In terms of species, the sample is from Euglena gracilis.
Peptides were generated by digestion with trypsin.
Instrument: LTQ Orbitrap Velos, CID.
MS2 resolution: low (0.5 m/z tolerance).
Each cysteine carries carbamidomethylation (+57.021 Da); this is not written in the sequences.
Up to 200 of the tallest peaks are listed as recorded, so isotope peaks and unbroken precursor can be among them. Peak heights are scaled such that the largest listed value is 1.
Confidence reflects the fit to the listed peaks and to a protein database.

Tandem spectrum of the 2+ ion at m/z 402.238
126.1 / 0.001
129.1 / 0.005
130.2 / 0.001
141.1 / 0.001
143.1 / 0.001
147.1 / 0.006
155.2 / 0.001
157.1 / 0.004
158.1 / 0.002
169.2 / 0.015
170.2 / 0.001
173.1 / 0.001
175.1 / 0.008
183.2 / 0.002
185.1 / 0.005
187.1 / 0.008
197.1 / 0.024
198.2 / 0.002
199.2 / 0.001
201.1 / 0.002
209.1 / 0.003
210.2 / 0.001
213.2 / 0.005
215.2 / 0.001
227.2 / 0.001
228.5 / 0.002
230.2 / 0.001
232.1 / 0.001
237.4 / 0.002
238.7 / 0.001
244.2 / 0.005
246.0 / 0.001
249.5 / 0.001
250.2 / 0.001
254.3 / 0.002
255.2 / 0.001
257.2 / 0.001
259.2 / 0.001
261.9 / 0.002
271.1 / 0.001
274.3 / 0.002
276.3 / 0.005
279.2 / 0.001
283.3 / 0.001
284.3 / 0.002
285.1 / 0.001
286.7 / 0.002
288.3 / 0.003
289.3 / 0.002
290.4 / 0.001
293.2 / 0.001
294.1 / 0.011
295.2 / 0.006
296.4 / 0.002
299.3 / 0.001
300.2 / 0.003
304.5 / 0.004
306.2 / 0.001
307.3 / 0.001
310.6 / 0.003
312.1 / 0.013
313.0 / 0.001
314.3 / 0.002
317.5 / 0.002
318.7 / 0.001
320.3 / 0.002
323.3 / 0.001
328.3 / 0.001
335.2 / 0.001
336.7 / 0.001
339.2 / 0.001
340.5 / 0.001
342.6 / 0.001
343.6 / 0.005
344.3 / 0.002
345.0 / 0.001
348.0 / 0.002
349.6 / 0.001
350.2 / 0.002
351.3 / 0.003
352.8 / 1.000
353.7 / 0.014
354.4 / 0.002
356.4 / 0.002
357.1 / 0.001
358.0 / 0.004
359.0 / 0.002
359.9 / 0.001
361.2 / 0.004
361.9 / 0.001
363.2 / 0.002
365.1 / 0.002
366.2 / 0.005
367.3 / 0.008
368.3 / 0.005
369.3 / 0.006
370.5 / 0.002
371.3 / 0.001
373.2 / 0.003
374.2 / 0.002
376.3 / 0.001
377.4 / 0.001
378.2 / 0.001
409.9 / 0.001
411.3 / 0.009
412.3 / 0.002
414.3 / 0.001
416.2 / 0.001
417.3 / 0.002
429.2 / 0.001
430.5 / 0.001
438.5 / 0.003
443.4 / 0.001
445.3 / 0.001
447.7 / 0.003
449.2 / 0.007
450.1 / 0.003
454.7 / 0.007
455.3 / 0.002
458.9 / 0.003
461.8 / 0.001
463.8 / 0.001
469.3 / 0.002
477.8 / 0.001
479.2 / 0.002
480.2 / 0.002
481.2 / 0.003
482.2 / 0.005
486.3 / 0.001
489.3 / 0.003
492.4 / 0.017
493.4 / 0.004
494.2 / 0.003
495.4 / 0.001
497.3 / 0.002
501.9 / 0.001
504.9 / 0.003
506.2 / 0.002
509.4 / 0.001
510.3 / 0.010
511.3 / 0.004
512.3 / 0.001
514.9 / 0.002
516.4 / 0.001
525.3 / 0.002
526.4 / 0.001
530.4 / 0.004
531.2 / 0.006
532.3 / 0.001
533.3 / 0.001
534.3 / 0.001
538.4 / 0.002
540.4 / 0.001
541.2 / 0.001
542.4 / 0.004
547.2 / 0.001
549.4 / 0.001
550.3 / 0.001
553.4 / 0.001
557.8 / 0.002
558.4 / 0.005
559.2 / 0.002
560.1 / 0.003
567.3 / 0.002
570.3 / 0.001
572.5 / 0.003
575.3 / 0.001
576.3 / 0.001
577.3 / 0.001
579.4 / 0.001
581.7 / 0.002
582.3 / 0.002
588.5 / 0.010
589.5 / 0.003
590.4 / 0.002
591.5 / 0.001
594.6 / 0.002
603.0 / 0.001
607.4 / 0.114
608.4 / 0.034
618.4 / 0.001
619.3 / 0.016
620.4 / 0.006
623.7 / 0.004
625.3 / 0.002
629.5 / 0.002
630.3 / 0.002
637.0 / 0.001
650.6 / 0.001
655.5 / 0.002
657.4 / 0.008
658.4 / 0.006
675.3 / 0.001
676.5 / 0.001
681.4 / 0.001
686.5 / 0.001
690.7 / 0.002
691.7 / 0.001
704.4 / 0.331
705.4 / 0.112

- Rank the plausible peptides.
  VPDVVFK 95%

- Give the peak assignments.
  197.1 [b2+], 352.8 [y6++], 607.4 [y5+], 608.4 [y5+ M+1], 704.4 [y6+], 705.4 [y6+ M+1]

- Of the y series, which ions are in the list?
  y5 and y6.

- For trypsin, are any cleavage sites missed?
  No.

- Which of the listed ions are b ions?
  b2.